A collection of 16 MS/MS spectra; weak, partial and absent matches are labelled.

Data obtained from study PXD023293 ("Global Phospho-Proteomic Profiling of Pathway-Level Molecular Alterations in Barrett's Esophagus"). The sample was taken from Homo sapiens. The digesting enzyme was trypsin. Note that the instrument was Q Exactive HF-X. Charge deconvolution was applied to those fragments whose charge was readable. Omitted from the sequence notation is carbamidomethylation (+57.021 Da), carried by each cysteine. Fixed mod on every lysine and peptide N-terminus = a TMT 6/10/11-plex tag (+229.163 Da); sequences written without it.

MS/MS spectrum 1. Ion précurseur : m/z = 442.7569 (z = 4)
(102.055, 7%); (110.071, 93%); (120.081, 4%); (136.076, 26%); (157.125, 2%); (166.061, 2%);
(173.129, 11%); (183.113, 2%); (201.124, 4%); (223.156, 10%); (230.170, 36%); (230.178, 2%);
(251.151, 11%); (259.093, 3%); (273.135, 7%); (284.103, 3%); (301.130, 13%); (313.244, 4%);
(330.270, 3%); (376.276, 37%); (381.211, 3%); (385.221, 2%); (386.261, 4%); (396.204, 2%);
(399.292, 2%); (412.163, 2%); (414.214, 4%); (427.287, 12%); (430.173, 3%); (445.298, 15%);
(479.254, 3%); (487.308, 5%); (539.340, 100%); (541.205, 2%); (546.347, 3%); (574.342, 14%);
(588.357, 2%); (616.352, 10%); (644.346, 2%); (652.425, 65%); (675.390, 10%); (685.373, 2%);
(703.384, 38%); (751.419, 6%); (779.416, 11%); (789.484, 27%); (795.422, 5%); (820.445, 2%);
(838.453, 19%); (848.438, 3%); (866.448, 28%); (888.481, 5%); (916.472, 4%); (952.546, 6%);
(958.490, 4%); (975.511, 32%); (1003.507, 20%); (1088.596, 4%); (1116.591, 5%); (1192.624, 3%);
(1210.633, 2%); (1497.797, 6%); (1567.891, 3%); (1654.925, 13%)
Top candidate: TGVTSFPWSSIK
Est. probability: 0.50
Competing matches: -
Neutral mass: 1766.998 Da
Peak annotations: imm F = 120.081 | tag ion = 230.170 | y1 = 376.276 | b3 = 487.308 | b4 = 588.357 | b5 = 675.390 | b9 = 1192.624

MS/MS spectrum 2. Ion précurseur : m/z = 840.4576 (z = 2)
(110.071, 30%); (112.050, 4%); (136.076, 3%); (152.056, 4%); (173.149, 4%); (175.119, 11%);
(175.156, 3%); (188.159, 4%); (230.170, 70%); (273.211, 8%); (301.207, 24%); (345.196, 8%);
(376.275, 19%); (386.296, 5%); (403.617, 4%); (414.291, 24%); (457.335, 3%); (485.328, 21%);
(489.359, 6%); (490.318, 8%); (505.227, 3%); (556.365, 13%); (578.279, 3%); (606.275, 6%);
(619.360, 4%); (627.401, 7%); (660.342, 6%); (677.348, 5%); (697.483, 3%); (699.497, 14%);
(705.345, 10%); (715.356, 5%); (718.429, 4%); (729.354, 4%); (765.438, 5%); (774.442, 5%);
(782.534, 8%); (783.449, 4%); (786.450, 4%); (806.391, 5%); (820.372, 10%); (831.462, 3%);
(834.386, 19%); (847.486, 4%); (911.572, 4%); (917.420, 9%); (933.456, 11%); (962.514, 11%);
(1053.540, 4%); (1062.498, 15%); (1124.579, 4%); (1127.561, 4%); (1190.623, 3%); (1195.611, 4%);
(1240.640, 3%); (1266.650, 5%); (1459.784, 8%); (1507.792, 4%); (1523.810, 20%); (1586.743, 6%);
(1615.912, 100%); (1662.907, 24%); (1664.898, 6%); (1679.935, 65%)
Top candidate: DCTVEM[Oxidation]PILK
Est. probability: 0.90
Competing matches: -
Neutral mass: 1678.901 Da
Order not fixed by the main ion series: P7-I8
Peak annotations: tag ion = 230.170 | b1 = 345.196 | y1 = 376.275 | y2 = 489.359 | b2 = 505.227 | a3 = 578.279 | b3 = 606.275 | a4 = 677.348 | y4 = 699.497 | b4 = 705.345 | y5-CH4SO = 782.534 | a5 = 806.391 | b5 = 834.386 | y6-CH4SO = 911.572 | b6-CH4SO = 917.420 | b8-CH4SO = 1127.561 | b9-CH4SO = 1240.640

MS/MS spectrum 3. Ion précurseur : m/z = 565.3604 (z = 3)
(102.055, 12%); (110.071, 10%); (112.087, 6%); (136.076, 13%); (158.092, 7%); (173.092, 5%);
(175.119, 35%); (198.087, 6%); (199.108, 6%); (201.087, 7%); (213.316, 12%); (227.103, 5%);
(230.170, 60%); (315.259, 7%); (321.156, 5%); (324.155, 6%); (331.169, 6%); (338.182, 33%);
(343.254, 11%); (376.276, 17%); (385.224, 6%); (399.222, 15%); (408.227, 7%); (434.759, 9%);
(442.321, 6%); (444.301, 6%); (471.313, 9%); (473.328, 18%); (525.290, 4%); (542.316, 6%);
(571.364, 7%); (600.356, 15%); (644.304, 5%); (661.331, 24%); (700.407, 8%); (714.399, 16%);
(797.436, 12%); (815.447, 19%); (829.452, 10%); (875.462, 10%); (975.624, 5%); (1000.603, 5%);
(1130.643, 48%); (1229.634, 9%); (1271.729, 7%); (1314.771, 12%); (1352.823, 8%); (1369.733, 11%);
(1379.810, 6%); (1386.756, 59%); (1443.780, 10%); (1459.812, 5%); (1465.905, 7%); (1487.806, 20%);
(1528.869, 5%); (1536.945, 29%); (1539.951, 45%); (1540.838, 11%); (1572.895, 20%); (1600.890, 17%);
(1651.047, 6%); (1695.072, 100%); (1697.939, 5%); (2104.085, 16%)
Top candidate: unknown
Neutral mass: 1693.059 Da

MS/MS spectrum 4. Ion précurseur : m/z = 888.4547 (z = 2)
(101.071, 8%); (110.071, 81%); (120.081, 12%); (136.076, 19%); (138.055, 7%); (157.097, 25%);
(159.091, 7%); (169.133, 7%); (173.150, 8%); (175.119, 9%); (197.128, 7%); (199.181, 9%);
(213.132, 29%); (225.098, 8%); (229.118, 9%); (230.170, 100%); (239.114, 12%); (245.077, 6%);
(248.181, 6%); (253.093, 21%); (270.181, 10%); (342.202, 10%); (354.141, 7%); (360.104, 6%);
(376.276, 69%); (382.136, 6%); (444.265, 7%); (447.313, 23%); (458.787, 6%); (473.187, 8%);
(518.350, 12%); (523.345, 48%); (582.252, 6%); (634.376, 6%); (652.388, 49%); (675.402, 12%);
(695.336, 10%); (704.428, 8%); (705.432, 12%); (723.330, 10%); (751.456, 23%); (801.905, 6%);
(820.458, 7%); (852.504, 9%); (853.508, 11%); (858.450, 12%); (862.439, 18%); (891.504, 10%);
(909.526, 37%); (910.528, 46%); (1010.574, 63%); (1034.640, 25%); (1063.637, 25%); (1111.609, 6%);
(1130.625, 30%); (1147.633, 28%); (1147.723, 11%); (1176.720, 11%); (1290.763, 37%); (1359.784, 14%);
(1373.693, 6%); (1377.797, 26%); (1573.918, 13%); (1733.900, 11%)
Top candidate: unidentified
Neutral mass: 1774.895 Da

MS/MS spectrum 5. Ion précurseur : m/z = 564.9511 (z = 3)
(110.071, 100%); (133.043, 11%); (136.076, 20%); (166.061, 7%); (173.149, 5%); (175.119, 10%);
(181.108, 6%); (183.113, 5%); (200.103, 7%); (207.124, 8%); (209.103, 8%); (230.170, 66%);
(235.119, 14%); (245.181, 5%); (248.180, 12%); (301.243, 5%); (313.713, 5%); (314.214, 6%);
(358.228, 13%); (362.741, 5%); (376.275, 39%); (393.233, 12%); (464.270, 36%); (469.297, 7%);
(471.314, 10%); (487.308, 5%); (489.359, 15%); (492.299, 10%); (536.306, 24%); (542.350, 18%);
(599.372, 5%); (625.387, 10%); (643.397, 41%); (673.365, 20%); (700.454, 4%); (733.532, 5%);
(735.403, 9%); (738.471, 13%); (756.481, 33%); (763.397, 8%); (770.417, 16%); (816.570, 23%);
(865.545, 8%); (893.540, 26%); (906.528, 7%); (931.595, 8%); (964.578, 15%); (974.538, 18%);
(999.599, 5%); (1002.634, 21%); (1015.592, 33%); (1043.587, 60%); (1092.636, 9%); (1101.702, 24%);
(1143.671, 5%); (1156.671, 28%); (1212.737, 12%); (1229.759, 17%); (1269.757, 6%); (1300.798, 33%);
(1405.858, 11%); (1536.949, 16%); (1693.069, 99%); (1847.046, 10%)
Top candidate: no reliable match
Neutral mass: 1691.831 Da

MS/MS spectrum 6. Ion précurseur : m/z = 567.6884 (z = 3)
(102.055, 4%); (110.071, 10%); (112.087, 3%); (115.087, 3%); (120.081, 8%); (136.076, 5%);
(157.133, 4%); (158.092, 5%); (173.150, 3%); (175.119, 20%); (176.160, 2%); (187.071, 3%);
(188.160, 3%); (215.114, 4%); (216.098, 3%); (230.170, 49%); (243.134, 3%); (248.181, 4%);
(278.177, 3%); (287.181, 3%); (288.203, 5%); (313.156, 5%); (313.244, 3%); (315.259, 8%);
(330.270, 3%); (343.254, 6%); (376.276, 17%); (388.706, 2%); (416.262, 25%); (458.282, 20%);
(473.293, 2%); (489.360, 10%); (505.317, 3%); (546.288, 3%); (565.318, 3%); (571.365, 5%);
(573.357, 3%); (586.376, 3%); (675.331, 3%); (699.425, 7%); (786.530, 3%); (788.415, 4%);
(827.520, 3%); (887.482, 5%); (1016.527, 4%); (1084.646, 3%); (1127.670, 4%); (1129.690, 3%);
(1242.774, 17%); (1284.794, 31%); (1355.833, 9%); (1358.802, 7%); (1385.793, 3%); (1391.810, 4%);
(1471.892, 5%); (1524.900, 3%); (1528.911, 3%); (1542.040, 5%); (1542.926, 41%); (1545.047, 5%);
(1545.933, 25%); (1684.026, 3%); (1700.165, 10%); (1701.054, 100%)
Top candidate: unassigned
Neutral mass: 1700.043 Da

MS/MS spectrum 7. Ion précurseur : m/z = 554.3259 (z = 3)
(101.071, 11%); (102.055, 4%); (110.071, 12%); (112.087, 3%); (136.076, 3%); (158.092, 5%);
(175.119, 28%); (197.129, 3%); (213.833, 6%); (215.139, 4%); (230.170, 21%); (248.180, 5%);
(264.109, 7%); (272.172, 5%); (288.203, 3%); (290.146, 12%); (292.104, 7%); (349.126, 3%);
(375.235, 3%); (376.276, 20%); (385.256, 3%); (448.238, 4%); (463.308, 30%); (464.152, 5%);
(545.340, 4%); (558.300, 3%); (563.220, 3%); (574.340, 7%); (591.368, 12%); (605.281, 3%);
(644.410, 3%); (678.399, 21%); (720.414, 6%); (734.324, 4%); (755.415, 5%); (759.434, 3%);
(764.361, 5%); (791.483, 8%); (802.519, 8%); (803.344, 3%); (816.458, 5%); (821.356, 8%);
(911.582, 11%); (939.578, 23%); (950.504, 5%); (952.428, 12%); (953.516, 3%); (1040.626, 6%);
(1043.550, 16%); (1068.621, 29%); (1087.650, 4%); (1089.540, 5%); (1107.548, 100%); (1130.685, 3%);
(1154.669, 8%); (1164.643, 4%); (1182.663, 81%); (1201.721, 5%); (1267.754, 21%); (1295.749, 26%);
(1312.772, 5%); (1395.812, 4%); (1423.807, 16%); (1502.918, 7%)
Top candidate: EALERLEQSK
Est. probability: 0.75
Competing matches: -
Neutral mass: 1659.956 Da
Peak annotations: imm Q = 101.071 | imm E = 102.055 | imm R-NH3 = 112.087 | tag ion = 230.170 | y1 = 376.276 | y2 = 463.308 | y3-NH3 = 574.340 | y3 = 591.368 | y4 = 720.414 | y5-NH3 = 816.458

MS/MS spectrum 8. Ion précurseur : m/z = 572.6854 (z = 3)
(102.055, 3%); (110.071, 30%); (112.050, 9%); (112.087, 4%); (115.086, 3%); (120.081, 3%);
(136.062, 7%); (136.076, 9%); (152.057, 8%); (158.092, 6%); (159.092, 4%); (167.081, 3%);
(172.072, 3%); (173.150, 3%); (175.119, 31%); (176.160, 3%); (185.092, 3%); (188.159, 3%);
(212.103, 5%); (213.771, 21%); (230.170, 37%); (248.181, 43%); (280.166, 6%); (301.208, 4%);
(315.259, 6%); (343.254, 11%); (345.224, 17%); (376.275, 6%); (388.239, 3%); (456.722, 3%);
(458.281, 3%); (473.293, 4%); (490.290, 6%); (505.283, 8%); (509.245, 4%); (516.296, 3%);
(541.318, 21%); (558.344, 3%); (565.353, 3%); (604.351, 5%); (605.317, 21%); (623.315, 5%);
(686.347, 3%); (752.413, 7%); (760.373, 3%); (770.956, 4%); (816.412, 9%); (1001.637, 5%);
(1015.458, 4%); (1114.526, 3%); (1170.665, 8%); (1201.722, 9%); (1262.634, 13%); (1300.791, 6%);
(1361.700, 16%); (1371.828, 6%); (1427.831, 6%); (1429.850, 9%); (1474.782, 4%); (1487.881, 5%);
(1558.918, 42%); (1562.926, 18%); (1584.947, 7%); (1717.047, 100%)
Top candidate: AATLEKEVAGLR
Est. probability: 0.85
Competing matches: -
Neutral mass: 1715.034 Da
Order not fixed by the main ion series: A2-T3, L4-E5, K6-E7, G10-L11
Peak annotations: imm E = 102.055 | imm R-NH3 = 112.087 | y1-NH3 = 158.092 | y1 = 175.119 | tag ion = 230.170 | b1 = 301.208 | y3 = 345.224 | b3 = 473.293 | y7 = 1001.637 | b7 = 1201.722 | b8 = 1300.791 | b9 = 1371.828

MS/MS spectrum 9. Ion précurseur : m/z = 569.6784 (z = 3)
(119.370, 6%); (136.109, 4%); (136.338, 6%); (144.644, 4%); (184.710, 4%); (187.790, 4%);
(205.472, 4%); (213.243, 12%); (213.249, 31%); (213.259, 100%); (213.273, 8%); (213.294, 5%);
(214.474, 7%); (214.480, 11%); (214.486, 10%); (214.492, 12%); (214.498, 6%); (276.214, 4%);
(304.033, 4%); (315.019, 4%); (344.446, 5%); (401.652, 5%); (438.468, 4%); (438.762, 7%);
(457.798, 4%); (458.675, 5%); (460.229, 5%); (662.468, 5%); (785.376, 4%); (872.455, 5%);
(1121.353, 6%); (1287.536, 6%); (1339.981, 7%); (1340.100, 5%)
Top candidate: unidentified
Neutral mass: 1706.013 Da

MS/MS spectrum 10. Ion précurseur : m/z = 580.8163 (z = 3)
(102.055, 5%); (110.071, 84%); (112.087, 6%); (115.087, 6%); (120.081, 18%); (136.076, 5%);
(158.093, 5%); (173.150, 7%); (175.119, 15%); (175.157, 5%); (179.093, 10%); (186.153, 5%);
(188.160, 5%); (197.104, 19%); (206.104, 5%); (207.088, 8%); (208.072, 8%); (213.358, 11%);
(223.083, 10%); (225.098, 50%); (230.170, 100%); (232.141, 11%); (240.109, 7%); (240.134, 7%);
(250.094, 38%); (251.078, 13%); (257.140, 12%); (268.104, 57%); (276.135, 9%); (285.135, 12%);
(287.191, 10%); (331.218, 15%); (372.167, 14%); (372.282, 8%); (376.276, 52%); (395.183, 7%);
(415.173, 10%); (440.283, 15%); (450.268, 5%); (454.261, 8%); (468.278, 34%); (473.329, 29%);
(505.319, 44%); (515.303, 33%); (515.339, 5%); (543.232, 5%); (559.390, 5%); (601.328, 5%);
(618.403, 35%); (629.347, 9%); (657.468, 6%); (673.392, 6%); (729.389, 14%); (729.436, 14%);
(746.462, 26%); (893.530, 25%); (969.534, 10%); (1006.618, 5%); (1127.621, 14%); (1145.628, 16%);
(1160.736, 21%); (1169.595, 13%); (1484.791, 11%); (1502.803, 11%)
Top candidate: no confident match
Neutral mass: 1739.427 Da

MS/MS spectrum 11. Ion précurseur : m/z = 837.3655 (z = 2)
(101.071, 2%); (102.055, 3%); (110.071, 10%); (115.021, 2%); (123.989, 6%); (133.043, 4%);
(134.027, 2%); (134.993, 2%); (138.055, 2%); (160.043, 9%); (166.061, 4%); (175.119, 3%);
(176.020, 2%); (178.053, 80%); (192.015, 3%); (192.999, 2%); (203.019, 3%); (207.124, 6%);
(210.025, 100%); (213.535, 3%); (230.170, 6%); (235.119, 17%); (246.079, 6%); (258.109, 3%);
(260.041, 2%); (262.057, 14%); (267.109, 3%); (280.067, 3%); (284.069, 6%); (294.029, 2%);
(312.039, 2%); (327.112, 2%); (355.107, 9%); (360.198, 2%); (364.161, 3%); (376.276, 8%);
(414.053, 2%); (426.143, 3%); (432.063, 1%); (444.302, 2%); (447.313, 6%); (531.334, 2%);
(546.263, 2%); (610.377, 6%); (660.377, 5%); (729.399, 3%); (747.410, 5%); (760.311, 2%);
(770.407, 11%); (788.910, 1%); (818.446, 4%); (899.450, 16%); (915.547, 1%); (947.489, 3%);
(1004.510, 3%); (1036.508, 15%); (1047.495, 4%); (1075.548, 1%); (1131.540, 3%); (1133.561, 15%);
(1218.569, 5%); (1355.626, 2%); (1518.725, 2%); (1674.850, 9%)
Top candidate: unidentified
Neutral mass: 1672.716 Da

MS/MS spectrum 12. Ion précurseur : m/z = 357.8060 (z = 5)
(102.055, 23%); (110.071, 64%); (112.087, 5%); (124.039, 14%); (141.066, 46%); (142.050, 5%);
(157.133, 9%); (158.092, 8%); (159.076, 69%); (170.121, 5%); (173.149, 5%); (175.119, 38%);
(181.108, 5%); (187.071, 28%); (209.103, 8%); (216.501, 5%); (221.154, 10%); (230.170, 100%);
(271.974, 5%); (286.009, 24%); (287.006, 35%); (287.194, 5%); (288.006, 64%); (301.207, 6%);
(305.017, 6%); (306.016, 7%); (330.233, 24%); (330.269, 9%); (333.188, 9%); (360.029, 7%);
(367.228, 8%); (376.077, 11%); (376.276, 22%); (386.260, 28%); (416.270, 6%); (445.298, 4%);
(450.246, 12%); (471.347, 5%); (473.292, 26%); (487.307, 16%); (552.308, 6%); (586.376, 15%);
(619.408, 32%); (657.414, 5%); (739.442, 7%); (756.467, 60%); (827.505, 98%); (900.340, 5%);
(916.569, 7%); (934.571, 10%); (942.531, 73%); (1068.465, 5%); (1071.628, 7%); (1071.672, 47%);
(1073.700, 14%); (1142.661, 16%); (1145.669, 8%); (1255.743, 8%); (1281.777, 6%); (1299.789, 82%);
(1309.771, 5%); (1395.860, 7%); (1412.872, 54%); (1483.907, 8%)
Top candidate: GVTWGLGLPSYHLR
Est. probability: 0.25
Competing matches: -
Neutral mass: 1783.994 Da
Peak annotations: imm H = 110.071 | imm R-NH3 = 112.087 | y1-NH3 = 158.092 | y1 = 175.119 | tag ion = 230.170 | b1 = 287.194 | b2 = 386.260 | b3 = 487.307

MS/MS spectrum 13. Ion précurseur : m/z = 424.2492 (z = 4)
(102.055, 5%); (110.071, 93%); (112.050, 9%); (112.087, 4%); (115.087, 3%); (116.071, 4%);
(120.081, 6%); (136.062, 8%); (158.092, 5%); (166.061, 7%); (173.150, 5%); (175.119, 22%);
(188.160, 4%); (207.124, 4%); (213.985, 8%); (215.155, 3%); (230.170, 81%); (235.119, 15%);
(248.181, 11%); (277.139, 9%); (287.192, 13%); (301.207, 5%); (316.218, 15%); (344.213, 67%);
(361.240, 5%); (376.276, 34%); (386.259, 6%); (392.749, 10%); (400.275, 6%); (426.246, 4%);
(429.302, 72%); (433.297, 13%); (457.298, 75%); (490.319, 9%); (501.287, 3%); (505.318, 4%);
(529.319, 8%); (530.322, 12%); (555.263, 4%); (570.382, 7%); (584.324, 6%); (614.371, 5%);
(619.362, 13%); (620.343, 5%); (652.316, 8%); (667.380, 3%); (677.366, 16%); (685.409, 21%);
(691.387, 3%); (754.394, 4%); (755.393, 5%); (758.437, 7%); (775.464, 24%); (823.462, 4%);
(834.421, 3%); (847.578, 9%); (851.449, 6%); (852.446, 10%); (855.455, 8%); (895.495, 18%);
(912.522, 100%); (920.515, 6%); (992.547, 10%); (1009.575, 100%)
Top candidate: none found
Neutral mass: 1692.968 Da

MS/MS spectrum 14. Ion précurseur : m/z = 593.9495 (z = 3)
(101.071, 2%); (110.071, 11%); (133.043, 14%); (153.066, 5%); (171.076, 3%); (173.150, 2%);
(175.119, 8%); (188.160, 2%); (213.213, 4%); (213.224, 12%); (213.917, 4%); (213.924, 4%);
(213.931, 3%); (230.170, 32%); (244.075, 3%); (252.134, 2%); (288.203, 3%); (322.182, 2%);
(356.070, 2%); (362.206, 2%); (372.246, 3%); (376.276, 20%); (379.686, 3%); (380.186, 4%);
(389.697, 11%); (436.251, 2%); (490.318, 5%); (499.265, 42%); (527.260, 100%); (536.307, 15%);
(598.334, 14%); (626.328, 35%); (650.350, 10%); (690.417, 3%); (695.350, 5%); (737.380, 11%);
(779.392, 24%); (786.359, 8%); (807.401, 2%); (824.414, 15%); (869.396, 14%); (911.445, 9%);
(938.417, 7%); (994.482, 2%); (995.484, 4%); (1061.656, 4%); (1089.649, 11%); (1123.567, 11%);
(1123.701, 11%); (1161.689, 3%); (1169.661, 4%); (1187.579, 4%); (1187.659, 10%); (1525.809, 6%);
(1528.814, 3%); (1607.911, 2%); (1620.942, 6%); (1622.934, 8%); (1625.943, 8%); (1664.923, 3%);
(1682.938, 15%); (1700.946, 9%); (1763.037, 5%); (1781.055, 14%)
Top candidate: no reliable match
Neutral mass: 1778.827 Da

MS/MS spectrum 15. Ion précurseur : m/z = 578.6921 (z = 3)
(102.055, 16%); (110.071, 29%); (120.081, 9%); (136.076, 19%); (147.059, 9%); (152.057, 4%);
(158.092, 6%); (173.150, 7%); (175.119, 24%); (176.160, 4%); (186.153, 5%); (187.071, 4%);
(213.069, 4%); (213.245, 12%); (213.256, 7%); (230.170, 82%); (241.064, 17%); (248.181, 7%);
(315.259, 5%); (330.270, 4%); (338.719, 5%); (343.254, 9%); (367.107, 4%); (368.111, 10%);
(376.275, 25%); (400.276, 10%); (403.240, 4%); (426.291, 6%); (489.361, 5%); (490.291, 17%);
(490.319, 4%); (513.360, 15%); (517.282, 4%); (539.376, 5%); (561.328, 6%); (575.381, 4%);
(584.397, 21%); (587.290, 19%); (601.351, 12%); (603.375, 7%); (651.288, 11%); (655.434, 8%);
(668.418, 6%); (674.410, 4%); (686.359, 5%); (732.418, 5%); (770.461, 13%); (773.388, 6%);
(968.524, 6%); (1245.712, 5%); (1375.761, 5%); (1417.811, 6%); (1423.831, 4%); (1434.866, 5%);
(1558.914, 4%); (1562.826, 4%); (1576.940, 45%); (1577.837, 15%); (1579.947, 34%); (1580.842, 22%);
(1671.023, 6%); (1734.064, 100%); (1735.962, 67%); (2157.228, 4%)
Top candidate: ASELKEEIK
Est. probability: 0.30
Competing matches: -
Neutral mass: 1733.054 Da
Peak annotations: imm E = 102.055 | tag ion = 230.170 | y1 = 376.275 | y2 = 489.361 | b3 = 517.282 | b7 = 1245.712 | precursor = 1734.064

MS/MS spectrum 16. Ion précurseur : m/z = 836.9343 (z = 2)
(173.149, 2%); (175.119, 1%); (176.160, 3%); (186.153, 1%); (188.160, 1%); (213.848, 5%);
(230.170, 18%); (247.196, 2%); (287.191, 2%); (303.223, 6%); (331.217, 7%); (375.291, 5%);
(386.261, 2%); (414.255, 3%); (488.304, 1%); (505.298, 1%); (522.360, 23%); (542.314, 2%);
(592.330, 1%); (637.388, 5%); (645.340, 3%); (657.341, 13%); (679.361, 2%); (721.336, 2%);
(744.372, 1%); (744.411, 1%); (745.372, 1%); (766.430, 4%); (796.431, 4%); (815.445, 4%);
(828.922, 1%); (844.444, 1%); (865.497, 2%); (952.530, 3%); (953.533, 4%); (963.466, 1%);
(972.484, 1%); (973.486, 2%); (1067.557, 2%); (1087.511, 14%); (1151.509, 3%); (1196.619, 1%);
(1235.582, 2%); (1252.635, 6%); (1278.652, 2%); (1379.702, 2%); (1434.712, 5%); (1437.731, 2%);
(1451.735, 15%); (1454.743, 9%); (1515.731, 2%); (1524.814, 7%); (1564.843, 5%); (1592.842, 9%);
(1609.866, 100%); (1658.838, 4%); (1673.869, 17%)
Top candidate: unidentified
Neutral mass: 1671.854 Da